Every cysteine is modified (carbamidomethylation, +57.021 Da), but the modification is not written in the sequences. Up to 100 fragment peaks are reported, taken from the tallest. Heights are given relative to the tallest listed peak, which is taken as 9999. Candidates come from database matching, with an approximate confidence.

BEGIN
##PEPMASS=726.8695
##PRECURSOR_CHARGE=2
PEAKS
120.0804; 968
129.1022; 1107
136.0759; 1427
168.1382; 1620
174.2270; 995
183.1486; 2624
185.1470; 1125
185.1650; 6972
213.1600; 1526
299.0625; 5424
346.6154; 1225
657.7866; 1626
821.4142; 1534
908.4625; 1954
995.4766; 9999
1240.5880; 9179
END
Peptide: VISSASSAFEAVER
Reliability: 0.90
Elemental formula: C62H101N17O23
Calculated mass: 1451.7256 Da
Explained intensity: 65%
Neutral mass: 1451.724 Da
Identified fragments: 821.4142 [y7]; 908.4625 [y8]; 995.4766 [y9]; 1240.5880 [y12]; 213.1600 [b2]; 185.1650 [a2]; 120.0804 [imm(F)]

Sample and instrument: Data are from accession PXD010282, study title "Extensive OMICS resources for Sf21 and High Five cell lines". Species listed for the study: Spodoptera frugiperda and Trichoplusia ni. Conditions of this sample: strain: High Five; material: cells; extract: tryptic peptides, high pH reversed-phase prefractionated; method: MaxQuant Andromeda peak list, HCD FTMS. Enzyme: trypsin. Fragment peaks have been charge-reduced to 1+ wherever their charge could be determined.